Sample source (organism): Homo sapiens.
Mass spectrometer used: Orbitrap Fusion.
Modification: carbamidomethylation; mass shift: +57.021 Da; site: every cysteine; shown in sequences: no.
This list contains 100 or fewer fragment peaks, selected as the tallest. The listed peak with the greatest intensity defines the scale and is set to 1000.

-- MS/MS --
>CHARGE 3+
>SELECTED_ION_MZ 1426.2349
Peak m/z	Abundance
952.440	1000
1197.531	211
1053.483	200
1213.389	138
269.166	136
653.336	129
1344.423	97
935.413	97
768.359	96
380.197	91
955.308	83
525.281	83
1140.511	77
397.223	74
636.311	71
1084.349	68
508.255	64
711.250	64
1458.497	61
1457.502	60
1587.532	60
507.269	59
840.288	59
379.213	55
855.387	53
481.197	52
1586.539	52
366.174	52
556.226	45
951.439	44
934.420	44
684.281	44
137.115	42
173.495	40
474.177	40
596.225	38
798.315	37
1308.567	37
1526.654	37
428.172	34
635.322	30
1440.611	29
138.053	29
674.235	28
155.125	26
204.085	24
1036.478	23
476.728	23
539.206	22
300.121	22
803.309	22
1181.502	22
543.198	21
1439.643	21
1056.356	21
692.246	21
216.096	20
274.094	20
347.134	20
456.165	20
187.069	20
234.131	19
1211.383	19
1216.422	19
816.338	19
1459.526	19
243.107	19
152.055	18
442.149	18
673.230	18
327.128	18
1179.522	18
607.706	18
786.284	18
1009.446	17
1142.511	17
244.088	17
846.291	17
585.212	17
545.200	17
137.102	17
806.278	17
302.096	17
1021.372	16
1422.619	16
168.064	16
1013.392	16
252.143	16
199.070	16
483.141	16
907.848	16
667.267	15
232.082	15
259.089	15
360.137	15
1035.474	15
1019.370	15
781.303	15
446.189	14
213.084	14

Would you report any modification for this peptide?
Yes. The peptide carries the following: a heavy SILAC label on K38.

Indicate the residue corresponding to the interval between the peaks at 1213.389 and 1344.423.
That is a gap of 131.034, so it matches methionine (M) (residue mass 131.040).

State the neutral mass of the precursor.
M = (m/z − 1.00728) × 3 = 4275.683 Da.

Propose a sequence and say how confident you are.
1. DLHDDDEDEEMLETADGESMNTEESNQGSTPSDQQQNK(+8.01) [near certain]

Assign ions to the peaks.
952.440,y8
1197.531,y11
1053.483,y9
1213.389,b10
269.166,y2
653.336,y5
1344.423,b11
935.413,y8-NH3
768.359,y6
380.197,y3-NH3
955.308,b8
525.281,y4
1140.511,y10
397.223,y3
636.311,y5-NH3
1084.349,b9
508.255,y4-NH3
711.250,b6
1458.497,b12 isotope
1457.502,b12
1587.532,b13 isotope
507.269,y4-H2O
840.288,b7
379.213,y3-H2O
855.387,y7
481.197,b4
1586.539,b13
366.174,b3
556.226,PSDQQ internal
934.420,y8-H2O
684.281,PSDQQQ internal
137.115,y1-H2O
474.177,NTEE internal
596.225,b5
1308.567,y12-NH3
1526.654,y14
428.172,PSDQ internal
155.125,y1
1036.478,y9-NH3
476.728,y8 2+
300.121,NQG internal
1439.643,y13
1056.356,a9
216.096,NT internal
274.094,GES internal
347.134,MNT internal
187.069,AD internal
243.107,NQ internal
1179.522,y11-H2O
244.088,DQ internal
302.096,DGE internal
1021.372,b18-H2O 2+
1422.619,y13-NH3
252.143,y2-NH3
483.141,HDDD internal
259.089,EE internal
360.137,TEE internal
1035.474,y9-H2O